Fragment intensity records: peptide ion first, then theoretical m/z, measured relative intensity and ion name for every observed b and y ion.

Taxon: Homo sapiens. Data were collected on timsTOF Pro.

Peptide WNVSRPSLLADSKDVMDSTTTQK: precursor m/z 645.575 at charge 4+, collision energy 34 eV
301.130|0.600 = b(2)
376.219|0.487 = y(3)
477.267|1.000 = y(4)
527.296|0.565 = b(9)++
578.314|0.574 = y(5)
627.306|0.835 = y(11)++
665.346|0.661 = y(6)
727.891|0.530 = b(13)++
763.854|0.687 = y(14)++
780.373|0.313 = y(7)
785.405|0.861 = b(14)++
911.414|0.339 = y(8)
1125.509|0.400 = y(10)

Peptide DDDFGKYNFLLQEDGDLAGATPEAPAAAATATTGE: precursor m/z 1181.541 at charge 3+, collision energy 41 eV
407.177|0.833 = y(4)
551.727|0.979 = b(9)++
579.262|0.844 = y(6)
678.273|0.458 = b(6)
721.336|0.542 = y(8)
960.463|0.812 = y(11)
993.442|0.812 = b(17)++
1028.960|0.708 = b(18)++
1057.471|0.802 = b(19)++
1092.990|0.938 = b(20)++
1143.513|0.896 = b(21)++
1215.532|0.812 = b(10)
1328.616|0.969 = b(11)
1358.643|1.000 = y(15)

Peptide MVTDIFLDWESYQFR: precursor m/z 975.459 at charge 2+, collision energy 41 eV
231.116|0.954 = b(2)
447.191|0.816 = b(4)
560.275|0.793 = b(5)
707.343|1.000 = b(6)
820.427|0.126 = b(7)
829.384|0.759 = y(6)
935.454|0.425 = b(8)
1015.463|0.253 = y(7)
1121.534|0.494 = b(9)
1130.490|0.851 = y(8)
1243.574|0.874 = y(9)
1390.643|0.701 = y(10)

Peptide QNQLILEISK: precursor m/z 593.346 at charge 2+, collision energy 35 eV
234.145|0.393 = y(2)
347.229|0.479 = y(3)
371.167|0.417 = b(3)
476.271|0.509 = y(4)
589.356|1.000 = y(5)
597.336|0.301 = b(5)
702.440|0.307 = y(6)
815.524|0.620 = y(7)
943.582|0.307 = y(8)

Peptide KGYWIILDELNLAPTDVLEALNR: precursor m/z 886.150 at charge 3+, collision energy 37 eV
349.187|0.398 = b(3)
402.246|0.511 = y(3)
437.763|0.812 = b(7)++
473.283|0.677 = y(4)
535.266|0.662 = b(4)
559.798|0.850 = b(9)++
564.306|0.925 = y(10)++
599.825|0.579 = y(11)++
602.326|0.534 = y(5)
616.340|0.699 = b(10)++
648.350|0.917 = b(5)
673.361|1.000 = b(11)++
715.410|0.398 = y(6)
729.903|0.752 = b(12)++
761.434|0.714 = b(6)
765.422|0.481 = b(13)++
814.478|0.677 = y(7)
834.452|0.323 = y(15)++
874.519|0.406 = b(7)
929.505|0.346 = y(8)
989.545|0.504 = b(8)
1028.062|0.489 = b(18)++
1030.553|0.143 = y(9)
1092.583|0.556 = b(19)++
1118.588|0.180 = b(9)
1127.605|0.902 = y(10)
1198.643|0.090 = y(11)
1231.672|0.173 = b(10)
1345.715|0.180 = b(11)
1425.770|0.083 = y(13)
1529.836|0.308 = b(13)

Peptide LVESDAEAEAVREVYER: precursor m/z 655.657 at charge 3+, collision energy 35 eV
213.160|0.490 = b(2)
575.796|0.804 = y(9)++
611.315|0.727 = y(10)++
675.836|0.510 = y(11)++
711.355|0.686 = y(12)++
768.868|0.874 = y(13)++
812.384|0.469 = y(14)++
876.905|1.000 = y(15)++
926.440|0.531 = y(16)++
1150.585|0.420 = y(9)

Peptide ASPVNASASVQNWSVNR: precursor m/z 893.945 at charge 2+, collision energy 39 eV
256.129|0.514 = b(3)
388.230|0.351 = y(3)
475.262|1.000 = y(4)
540.278|0.631 = b(6)
698.347|0.469 = b(8)
775.385|0.369 = y(6)
903.443|0.595 = y(7)
1002.512|0.892 = y(8)
1012.506|0.450 = b(11)
1089.544|0.504 = y(9)
1160.581|0.613 = y(10)
1247.613|0.081 = y(11)